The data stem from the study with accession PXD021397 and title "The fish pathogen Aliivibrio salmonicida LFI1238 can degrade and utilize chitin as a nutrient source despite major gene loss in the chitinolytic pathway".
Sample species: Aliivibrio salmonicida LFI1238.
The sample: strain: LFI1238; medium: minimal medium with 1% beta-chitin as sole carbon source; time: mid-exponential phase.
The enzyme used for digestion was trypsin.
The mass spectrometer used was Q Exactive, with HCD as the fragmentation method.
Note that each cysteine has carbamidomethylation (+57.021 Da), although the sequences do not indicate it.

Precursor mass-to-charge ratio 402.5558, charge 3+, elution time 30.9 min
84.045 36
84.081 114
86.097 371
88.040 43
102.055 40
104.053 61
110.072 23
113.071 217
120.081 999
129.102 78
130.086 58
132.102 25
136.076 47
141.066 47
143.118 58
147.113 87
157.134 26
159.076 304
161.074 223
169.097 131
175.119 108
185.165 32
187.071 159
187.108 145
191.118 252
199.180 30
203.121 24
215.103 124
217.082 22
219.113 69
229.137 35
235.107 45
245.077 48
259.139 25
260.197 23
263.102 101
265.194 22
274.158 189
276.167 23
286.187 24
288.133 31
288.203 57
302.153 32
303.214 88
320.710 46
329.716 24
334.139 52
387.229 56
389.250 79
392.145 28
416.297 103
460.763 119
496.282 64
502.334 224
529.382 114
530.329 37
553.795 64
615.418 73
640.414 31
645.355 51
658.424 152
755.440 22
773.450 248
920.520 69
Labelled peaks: 120.081 immonium F, 86.097 immonium L/I, 159.076 internal-DA-CO, 191.118 internal-AF-CO, 773.450 y6, 187.071 internal-DA, 658.424 y5, 187.108 a2, 215.103 b2, 460.763 y7^2, 84.081 immonium K-NH3, 529.382 y4, 416.297 y3, 263.102 internal-FD, 303.214 y2, 147.113 y1, 129.102 y1-H2O, 920.520 y7, 219.113 internal-AF, 553.795 y9^2, 496.282 y8^2, 130.086 y1-NH3, 387.229 y6^2, 334.139 internal-DAF, 245.077 internal-DE, 320.710 y5-H2O^2, 235.107 internal-FD-CO, 88.040 immonium D, 102.055 immonium E, 84.045 immonium E-H2O, 640.414 y5-H2O, 392.145 internal-FDE, 286.187 y2-NH3, 329.716 y5^2, 265.194 y4^2, 217.082 internal-DE-CO, 755.440 y6-H2O
Sequence: VDAFDELIRK [0.99]
Modified residues: none | Formula: C54H88N14O17 | Matched intensity: 70% | Backbone bonds with an ion: 9 of 9 | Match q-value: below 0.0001 | Source protein: Chorismate synthase (aroC, B6EII3) | Residues: 186-195 | Protein's organism: Aliivibrio salmonicida | Order not fixed by the main ion series: none